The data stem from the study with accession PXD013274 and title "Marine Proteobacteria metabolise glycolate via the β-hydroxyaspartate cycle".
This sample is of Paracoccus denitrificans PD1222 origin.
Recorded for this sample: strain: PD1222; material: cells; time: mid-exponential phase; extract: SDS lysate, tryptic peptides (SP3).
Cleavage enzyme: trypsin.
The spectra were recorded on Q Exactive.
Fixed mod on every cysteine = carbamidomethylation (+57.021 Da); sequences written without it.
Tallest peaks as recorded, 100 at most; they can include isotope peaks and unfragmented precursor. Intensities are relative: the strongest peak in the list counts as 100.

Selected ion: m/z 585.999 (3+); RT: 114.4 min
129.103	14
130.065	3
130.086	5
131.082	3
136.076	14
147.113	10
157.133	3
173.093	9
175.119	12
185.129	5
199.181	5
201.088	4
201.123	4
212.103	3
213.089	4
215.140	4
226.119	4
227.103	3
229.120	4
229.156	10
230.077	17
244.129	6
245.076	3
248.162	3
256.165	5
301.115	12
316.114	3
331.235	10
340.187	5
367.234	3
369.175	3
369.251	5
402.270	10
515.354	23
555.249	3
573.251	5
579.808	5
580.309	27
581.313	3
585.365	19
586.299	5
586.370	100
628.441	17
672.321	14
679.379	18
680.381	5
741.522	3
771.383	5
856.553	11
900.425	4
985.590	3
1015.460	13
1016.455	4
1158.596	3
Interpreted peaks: 147.113 y1, 331.235 y3, 402.270 y4, 515.354 y5, 628.441 y6, 741.522 y7, 856.553 y8, 985.590 y9, 201.088 b2, 316.114 b3, 573.251 b5, 672.321 b6, 771.383 b7, 900.425 b8, 1015.460 b9, 129.103 y1-18, 130.086 y1-17, 555.249 b5-18, 173.093 a2, 157.133 int. LA-28, 185.129 int. LA, 201.123 int. EV-28, 229.120 int. EV, 244.129 int. DK, 245.076 int. ED, 256.165 int. LAA, 369.251 int. ILAA, 1016.455 b9 isotope
Best hit: AEDKEVVEDLILAAIK, probability 0.99
Modified residues: none | Molecular formula: C78H134N18O27 | Bond coverage: 12 of 15 | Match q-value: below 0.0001 | Protein: Nucleoid-associated protein Pden_3648 (Pden_3648, A1B871) | Measured neutral mass: 1754.975 Da